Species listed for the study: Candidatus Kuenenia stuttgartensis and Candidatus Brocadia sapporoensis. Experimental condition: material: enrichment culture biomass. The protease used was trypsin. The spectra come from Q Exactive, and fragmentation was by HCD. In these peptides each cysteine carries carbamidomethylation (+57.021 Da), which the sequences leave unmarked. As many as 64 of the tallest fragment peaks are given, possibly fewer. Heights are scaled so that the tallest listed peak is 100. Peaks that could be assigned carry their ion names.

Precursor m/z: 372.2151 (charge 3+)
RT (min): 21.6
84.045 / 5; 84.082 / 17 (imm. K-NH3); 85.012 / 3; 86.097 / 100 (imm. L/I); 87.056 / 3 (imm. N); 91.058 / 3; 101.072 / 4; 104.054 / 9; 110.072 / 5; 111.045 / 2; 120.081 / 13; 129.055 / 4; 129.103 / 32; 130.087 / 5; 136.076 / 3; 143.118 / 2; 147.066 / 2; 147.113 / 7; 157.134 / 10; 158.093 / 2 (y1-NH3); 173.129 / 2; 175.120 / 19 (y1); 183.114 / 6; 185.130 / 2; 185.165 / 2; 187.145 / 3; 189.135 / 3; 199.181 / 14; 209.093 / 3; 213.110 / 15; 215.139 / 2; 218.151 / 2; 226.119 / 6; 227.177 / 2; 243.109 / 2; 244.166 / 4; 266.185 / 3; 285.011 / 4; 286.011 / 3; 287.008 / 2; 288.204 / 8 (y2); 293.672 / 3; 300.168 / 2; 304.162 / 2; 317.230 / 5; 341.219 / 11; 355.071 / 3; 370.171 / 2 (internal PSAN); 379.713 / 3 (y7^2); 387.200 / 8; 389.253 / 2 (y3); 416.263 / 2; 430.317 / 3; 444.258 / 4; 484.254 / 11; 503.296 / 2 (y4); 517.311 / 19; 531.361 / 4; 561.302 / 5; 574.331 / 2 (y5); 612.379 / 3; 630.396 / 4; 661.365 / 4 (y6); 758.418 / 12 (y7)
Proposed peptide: IDKPSANTLR
Estimated confidence: 0.99
Modifications: none; Mass error: +8.3 ppm; Source protein: Translation initiation factor IF-2 (infB, Q1Q1G5); Location: 351-360; Stretches of unproven order: I1-K3